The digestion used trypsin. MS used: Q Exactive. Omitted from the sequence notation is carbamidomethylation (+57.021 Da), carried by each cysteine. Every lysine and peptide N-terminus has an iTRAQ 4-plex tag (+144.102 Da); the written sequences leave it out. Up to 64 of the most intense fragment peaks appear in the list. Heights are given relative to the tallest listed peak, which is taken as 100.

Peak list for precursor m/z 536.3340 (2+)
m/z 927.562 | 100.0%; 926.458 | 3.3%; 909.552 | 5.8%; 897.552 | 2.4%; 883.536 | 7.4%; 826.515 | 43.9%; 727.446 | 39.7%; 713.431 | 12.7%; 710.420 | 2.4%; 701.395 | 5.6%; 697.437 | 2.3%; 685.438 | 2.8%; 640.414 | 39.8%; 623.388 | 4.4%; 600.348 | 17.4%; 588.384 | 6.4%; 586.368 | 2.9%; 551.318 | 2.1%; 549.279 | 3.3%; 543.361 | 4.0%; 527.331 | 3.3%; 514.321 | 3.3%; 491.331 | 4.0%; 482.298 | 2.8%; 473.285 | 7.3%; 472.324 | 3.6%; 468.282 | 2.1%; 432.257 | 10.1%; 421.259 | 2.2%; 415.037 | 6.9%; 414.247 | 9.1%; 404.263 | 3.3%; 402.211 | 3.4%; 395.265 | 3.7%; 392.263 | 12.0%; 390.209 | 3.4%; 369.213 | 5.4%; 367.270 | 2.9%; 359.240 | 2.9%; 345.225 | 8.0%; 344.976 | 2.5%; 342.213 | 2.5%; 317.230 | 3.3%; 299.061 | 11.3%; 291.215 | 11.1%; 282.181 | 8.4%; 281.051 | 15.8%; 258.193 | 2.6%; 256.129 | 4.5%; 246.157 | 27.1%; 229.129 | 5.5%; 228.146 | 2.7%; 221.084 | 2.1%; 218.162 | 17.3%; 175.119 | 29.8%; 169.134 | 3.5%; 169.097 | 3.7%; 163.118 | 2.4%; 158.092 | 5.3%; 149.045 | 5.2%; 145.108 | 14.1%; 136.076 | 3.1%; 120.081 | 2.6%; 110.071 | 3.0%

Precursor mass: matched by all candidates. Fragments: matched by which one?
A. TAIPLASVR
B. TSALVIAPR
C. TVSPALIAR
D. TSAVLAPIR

C

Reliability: confident
Matched peaks:
m/z 145.108: tag ion
m/z 158.092: y1-NH3
m/z 169.097: internal PA
m/z 175.119: y1
m/z 218.162: a1
m/z 228.146: y2-H2O
m/z 229.129: y2-NH3
m/z 246.157: b1
m/z 256.129: internal SPA
m/z 282.181: internal PAL
m/z 317.230: a2
m/z 342.213: y3-NH3
m/z 345.225: b2
m/z 359.240: y3
m/z 369.213: internal SPAL
m/z 395.265: internal PALI
m/z 404.263: a3
m/z 414.247: b3-H2O
m/z 432.257: b3
m/z 472.324: y4
m/z 527.331: p-H2O 2+
m/z 543.361: y5
m/z 600.348: b5
m/z 623.388: y6-NH3
m/z 640.414: y6
m/z 685.438: a6
m/z 710.420: y7-NH3
m/z 713.431: b6
m/z 727.446: y7
m/z 826.515: b7
m/z 897.552: b8